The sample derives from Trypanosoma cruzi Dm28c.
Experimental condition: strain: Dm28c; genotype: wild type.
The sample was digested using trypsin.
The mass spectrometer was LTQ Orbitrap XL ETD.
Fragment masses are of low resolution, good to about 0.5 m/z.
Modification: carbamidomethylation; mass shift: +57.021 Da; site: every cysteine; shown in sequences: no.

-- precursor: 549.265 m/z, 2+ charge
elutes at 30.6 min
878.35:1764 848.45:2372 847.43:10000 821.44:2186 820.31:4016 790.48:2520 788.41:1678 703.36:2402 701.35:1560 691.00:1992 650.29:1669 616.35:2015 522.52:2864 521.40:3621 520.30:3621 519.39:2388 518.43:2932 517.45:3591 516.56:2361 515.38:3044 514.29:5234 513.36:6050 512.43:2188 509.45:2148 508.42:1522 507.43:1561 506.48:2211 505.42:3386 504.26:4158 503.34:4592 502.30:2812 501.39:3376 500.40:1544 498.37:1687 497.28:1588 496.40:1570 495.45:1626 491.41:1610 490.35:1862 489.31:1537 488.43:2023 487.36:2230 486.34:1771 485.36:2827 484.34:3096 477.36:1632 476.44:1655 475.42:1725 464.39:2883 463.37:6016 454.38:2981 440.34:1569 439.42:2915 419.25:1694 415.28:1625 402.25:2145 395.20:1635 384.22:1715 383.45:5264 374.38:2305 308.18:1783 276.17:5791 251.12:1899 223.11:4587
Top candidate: SYGSSDVQVR (very high, 99%)
Calculated mass: 1096.5149 Da | Share of listed intensity explained: 20% | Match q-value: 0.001 | Source protein: FAD/NAD(P)-binding domain-containing protein (TCDM_05937, V5AXT2) | Protein positions: 388-397 | Species: Trypanosoma cruzi | Measured neutral mass: 1096.515 Da | Stretches of unproven order: S1-Y2, Q8-R10
Assigned peaks:
a2+ 223.11
b2+ 251.12
b3+ 308.18
b4+ 395.20
y3+ 402.25
y4+ 501.39
y5+ 616.35
y6+ 703.36
y7+ 790.48
y8+ 847.43
y8+ isotope 848.45